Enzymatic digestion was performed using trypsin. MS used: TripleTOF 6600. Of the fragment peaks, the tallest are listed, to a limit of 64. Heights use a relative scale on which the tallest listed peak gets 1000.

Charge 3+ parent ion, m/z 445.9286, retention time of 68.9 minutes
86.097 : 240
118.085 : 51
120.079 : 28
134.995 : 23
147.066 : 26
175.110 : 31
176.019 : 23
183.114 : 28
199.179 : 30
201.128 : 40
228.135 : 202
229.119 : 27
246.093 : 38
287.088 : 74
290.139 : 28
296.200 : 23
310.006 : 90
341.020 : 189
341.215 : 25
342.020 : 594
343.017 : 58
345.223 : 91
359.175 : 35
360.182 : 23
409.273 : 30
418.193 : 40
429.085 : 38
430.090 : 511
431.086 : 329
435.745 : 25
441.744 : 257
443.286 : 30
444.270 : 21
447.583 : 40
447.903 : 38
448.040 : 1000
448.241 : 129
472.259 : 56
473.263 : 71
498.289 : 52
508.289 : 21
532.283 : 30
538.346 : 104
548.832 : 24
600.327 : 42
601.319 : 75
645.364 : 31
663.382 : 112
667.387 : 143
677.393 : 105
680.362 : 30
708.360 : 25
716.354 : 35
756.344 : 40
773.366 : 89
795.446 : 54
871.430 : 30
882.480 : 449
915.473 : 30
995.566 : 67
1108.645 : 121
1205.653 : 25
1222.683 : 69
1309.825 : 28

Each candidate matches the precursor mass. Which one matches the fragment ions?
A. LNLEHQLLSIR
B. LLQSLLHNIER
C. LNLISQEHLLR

The answer is LNLISQEHLLR, option C. Ion matches (b and y): 6 for A, 1 for B and 11 for C.

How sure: 0.99
Peaks accounted for: immonium L/I at 86.097; b2 at 228.135; b3 at 341.215; y7^2 at 441.744; y8^2 at 498.289; y4 at 538.346; y5 at 667.387; y6 at 795.446; y7 at 882.480; y8 at 995.566; y9 at 1108.645; y10-17 at 1205.653; y10 at 1222.683